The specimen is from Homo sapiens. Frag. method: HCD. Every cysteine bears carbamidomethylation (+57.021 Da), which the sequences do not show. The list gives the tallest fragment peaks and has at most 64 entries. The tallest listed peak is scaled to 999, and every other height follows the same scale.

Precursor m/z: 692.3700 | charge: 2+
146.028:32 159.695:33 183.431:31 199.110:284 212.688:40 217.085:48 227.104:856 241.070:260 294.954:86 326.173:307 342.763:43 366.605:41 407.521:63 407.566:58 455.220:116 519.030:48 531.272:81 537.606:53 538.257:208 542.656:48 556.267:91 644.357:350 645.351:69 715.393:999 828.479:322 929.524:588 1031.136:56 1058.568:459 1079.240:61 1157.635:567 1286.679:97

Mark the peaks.
531.272 is y4, 644.357 is y5, 715.393 is y6, 828.479 is y7, 929.524 is y8, 1058.568 is y9, 1157.635 is y10, 1286.679 is y11, 227.104 is b2, 326.173 is b3, 455.220 is b4, 556.267 is b5, 538.257 is b5-H2O, 199.110 is a2

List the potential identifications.
1. PEVETIALQNNR | 0.99

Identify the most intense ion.
The annotation at m/z 715.393 is y6, which stands for the last 6 residues (ALQNNR), charge 1+.

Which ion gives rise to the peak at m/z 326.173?
The peak at m/z 326.173 comes from b3, that is, the first 3 residues (PEV), charge 1+.